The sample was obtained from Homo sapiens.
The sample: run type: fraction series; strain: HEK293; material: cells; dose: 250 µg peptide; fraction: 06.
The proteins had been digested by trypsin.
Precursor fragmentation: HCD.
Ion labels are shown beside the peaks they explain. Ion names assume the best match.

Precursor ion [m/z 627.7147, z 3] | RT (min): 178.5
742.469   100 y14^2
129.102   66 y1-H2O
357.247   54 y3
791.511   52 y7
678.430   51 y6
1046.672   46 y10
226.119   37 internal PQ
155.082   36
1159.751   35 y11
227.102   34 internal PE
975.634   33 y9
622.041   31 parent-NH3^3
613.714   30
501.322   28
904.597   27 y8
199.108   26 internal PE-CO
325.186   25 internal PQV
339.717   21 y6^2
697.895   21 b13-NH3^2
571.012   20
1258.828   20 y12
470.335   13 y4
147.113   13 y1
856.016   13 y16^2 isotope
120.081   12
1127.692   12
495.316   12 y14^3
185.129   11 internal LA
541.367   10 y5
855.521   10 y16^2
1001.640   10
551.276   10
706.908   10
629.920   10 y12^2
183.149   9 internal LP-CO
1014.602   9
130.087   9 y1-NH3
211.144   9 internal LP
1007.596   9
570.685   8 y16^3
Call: [+43.0058]-KPEPQVLAALLHALPLK (very strong, 99%)
PTMs: carbamylation on the N-terminus | Molecular formula: C88H149N23O22 | Error: -1.3 ppm | Bonds covered: 13 of 16 | Protein's organism: Homo sapiens | Precursor neutral mass: 1880.122 Da